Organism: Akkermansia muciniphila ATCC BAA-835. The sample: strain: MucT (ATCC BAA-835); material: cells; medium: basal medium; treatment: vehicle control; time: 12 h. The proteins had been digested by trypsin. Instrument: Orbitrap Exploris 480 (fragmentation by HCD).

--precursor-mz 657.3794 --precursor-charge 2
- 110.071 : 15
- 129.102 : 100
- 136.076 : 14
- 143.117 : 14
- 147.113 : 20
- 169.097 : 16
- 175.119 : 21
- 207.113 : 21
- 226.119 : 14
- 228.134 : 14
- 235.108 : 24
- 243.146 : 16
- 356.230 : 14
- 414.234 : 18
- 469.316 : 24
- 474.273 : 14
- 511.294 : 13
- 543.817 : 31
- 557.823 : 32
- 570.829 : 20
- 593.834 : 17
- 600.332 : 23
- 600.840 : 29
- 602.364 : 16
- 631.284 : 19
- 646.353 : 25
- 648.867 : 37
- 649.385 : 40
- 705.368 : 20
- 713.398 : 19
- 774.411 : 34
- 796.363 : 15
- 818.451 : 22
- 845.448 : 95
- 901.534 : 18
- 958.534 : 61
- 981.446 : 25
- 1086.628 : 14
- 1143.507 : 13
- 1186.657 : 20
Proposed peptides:
  INKLAQALSAER (confident, 99%)
Chemical formula: C56H100N18O18; Calculated monoisotopic mass: 1312.7463 Da; Precursor error: -1.6 ppm; Matched intensity: 39%; Bonds covered: 7 of 11; Source protein: Tetratricopeptide TPR_2 repeat protein (Amuc_1943, B2UNP0); Position in protein: 505-516; Precursor neutral mass: 1312.744 Da; Stretches of unproven order: A7-E11
Assigned peaks: 845.448 = y8, 958.534 = y9, 648.867 = precursor-NH3(2+), 774.411 = y7, 543.817 = y10(2+), 600.840 = y11(2+), 646.353 = y6, 469.316 = b4, 175.119 = y1, 356.230 = b3, 1086.628 = y10, 228.134 = b2